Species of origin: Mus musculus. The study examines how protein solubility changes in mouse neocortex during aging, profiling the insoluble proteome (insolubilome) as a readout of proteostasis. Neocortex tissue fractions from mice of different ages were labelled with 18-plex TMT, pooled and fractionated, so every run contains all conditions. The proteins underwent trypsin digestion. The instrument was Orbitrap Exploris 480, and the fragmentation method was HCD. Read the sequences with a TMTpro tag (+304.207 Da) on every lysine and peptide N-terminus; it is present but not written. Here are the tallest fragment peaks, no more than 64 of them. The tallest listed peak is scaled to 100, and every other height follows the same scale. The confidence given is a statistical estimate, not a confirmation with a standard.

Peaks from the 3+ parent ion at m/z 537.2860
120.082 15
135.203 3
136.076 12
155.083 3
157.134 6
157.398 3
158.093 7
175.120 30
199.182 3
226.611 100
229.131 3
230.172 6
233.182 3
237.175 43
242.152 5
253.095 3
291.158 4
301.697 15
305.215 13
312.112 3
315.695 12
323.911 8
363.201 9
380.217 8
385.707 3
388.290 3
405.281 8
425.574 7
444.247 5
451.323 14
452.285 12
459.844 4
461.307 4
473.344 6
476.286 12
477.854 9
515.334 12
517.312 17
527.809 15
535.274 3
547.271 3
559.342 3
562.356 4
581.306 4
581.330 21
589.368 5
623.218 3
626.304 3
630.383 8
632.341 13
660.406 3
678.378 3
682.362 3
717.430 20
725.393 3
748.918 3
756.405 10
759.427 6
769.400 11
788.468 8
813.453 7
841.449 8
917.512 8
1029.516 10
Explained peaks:
120.082	imm. F
136.076	imm. Y
158.093	y1-NH3
175.120	y1
229.131	y2-NH3
305.215	intact tag
452.285	b1
517.312	y5
547.271	b6++
581.330	b2
626.304	b8++
632.341	y6
678.378	b3
769.400	y7
813.453	a4
841.449	b4
1029.516	y9
Candidate: FEPYHDSALAR
ID confidence: 99%
Molecular formula: C67[13C]7H109N17[15N]2O21; Theoretical neutral mass: 1608.8221 Da; Precursor error: +8.7 ppm; Cleavages seen: 8 of 10; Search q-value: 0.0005; From protein: Phosphatidylinositol 4,5-bisphosphate 3-kinase catalytic subunit gamma isoform (Pik3cg, Q9JHG7); Organism: Mus musculus; Observed mass: 1608.836 Da; Order not fixed by the main ion series: S7-A8, L9-A10